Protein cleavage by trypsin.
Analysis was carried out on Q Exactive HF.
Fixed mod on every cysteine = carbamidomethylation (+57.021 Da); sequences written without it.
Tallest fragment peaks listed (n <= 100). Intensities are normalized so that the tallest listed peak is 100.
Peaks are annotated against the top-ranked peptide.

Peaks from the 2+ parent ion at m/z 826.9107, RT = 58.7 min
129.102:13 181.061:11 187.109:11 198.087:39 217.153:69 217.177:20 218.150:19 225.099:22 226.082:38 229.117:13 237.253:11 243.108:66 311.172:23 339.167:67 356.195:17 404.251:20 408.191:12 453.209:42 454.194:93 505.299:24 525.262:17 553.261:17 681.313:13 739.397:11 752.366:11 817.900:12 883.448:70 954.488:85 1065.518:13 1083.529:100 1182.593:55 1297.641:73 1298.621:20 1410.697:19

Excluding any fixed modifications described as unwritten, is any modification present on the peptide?
No, nothing to report.

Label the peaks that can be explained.
1083.529 y11, 454.194 b4-NH3, 954.488 y10, 1297.641 y13, 883.448 y9, 339.167 b3-NH3, 243.108 b2, 1182.593 y12, 453.209 b4-H2O, 226.082 b2-NH3, 505.299 y5, 225.099 b2-H2O, 404.251 y4, 218.150 y2, 1410.697 y14, 356.195 b3, 553.261 b5-NH3, 129.102 y1-H2O, 1065.518 y11-H2O, 681.313 b6-H2O, 229.117 int. LD, 817.900 prec-H2O²⁺, 739.397 y7, 752.366 b7-H2O, 187.109 int. SV

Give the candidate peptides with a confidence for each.
QNLDVEAGSSFTSVAK
ID confidence: almost certain, 99%

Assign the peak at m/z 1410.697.
The annotation at m/z 1410.697 is y14, which stands for the last 14 residues (LDVEAGSSFTSVAK), charge 1+.

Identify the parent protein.
Transketolase (tkt, A0AAX1K0X2), residues 518 to 533.